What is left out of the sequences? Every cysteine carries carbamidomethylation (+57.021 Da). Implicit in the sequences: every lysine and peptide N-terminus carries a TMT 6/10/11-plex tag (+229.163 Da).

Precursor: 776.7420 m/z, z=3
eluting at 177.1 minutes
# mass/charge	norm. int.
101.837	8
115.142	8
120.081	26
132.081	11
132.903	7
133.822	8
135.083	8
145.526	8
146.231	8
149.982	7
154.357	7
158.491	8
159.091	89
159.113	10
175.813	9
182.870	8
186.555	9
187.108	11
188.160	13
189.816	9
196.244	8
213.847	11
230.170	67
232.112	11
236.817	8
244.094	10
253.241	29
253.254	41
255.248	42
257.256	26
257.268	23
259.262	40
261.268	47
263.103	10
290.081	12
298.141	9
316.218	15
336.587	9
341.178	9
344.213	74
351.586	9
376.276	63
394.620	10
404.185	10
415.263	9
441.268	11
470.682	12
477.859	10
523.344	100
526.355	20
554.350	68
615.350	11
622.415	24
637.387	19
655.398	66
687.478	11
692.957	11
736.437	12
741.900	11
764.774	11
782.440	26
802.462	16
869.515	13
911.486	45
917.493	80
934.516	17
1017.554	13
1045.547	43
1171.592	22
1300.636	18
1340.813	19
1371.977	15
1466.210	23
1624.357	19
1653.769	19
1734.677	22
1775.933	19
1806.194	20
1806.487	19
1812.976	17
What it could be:
1. NPITFDQWSVECVFK (0.99)
Chemical formula: C102[13C]8H164N22[15N]2O29S; Share of listed intensity explained: 52%; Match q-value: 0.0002; Measured neutral mass: 2327.204 Da
Fragment annotation:
- immonium F, 120.081
- immonium W, 159.091
- internal-SV-CO, 159.113
- internal-SV, 187.108
- whole tag, 230.170
- internal-DQ, 244.094
- internal-FD, 263.103
- internal-EC, 290.081
- a1, 316.218
- b1, 344.213
- y1, 376.276
- b2, 441.268
- y2, 523.344
- a3, 526.355
- b3, 554.350
- y3, 622.415
- b4-H2O, 637.387
- b4, 655.398
- y4, 782.440
- b5, 802.462
- y5, 911.486
- b6, 917.493
- a7, 1017.554
- b7, 1045.547

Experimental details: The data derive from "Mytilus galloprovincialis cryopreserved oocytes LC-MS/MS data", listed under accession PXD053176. The sample material stems from Mytilus galloprovincialis. Protein extraction, acetone precipitation, TCEP reduction, iodoacetamide alkylation, trypsin digestion, TMT10plex labelling, multiplexing and pre-fractionation into 8 fractions; LC-ESI-MS/MS on an LTQ Orbitrap Elite. Conditions of this sample: material: oocytes; multiplexed conditions: seawater control, DMSO 1.5 M, ethylene glycol 1.5 M, each cryoprotectant with flash freezing or monitored slow freezing; fraction: 7. Enzyme: trypsin. MS instrument: LTQ Orbitrap Elite.